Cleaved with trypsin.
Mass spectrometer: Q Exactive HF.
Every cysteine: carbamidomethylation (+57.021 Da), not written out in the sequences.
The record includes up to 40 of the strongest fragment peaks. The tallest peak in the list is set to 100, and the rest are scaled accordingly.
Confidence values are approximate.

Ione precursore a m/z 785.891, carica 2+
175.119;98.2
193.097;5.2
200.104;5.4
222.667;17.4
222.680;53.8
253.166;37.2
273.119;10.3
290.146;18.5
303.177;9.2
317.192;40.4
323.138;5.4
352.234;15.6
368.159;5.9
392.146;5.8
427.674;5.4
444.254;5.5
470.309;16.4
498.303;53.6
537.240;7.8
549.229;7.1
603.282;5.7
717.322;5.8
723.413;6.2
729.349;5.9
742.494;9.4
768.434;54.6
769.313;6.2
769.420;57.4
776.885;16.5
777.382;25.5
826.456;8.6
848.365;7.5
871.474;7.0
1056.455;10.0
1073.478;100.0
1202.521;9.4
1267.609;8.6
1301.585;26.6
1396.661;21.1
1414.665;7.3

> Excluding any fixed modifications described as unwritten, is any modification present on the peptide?
None to report.

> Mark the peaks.
175.119 y1
603.282 y6
717.322 y7
848.365 y8
1073.478 y10
537.240 y10(2+)
1202.521 y11
1301.585 y12
729.349 y13(2+)
498.303 b4
723.413 b6
1267.609 b12
1396.661 b13
1056.455 y10-17
253.166 b2-17
352.234 b3-17
470.309 a4
776.885 prec-18(2+)
777.382 prec-17(2+)

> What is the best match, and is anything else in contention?
IRVEPQMNGGGQER
Est. probability: 99%

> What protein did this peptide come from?
cysteine desulfurase (KK1_013401, A0A151TJ57), residues 271 to 284.

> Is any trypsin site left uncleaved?
The count is 1, after R2.